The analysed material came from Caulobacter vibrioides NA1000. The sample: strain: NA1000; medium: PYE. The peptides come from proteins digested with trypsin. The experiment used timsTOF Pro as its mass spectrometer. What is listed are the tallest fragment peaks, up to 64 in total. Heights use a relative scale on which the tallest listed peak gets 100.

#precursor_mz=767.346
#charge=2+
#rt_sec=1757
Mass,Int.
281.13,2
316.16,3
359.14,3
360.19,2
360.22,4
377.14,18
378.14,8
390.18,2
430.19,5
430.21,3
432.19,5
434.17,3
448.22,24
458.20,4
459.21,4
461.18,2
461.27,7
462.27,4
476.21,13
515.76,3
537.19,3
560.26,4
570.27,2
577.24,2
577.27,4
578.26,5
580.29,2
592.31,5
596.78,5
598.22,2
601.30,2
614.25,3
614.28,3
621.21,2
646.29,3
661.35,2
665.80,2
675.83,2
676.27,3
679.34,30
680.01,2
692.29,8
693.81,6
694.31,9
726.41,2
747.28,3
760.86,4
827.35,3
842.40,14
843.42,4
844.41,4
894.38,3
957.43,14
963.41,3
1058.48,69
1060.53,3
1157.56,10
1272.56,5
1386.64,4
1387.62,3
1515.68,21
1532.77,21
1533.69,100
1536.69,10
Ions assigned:
1533.69: precursor
1058.48: y10
679.34: y7
448.22: a5
377.14: b4
957.43: y9
842.40: y8
476.21: b5
1157.56: y11
694.31: y14(2+) isotope
692.29: b7
461.27: y5
693.81: y14(2+)
592.31: y6
1272.56: y12
458.20: b5-18
1386.64: y14
577.27: b6
360.22: y4
359.14: b4-18
570.27: y11-18(2+)
661.35: y7-18
Candidate: FGGDVTDYSMTGGVK
Confidence: 99%
PTMs: none | Calculated mass: 1532.6817 Da | Intensity explained: 67% | Cleavages seen: 10 of 14 | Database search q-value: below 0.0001 | Species: Caulobacter vibrioides | Neutral mass: 1532.677 Da